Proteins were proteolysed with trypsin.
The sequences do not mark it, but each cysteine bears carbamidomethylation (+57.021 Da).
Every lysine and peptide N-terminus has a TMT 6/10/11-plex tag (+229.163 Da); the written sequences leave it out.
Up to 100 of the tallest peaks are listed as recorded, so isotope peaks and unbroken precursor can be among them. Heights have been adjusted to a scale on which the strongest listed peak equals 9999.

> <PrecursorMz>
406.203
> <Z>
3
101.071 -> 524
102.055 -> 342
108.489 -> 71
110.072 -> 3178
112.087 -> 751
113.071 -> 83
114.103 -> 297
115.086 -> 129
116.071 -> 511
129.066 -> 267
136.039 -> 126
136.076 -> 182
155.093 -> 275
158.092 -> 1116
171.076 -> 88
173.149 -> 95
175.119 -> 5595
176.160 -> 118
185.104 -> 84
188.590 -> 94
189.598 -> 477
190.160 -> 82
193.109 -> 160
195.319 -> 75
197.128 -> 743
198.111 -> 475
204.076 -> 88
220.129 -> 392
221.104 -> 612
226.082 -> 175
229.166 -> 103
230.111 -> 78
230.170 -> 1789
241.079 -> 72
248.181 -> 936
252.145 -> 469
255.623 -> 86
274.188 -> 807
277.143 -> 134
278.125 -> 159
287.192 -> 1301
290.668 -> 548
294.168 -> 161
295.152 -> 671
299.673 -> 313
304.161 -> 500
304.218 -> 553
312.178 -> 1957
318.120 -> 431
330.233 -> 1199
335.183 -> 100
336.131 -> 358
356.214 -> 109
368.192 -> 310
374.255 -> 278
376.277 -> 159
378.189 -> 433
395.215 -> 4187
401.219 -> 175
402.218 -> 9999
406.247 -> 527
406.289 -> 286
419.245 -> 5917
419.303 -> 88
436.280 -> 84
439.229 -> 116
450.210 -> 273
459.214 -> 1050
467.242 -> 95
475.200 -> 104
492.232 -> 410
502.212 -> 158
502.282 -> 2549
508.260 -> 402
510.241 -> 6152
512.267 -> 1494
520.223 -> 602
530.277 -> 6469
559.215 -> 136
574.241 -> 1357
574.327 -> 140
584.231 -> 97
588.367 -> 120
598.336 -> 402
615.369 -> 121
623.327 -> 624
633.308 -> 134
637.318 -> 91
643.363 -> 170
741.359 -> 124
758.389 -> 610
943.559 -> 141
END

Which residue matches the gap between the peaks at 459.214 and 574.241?
The gap amounts to 115.027; the matching residue is aspartate (D) at residue mass 115.027.

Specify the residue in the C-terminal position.
Arginine, R.

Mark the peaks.
y1 175.119
y2 312.178
y3 459.214
y3²⁺ 230.111
y4 574.241
b1 287.192
b2 402.218
b3 530.277
b4 643.363
b5 758.389
y1-NH3 158.092
y2-H2O 294.168
y2-NH3 295.152
y3-CH4SO 395.215
y3-CH4SO²⁺ 198.111
y4-CH4SO 510.241
y5-CH4SO 623.327
b3-H2O 512.267
b5-NH3 741.359
a3 502.282
a4 615.369
Q immonium 101.071
H immonium 110.072
R-NH3 immonium 112.087
whole tag 230.170

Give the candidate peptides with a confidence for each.
GDQIDM(ox)HR [firm]

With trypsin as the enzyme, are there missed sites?
No missed cleavages.

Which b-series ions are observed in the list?
b1, b2, b3, b4 and b5.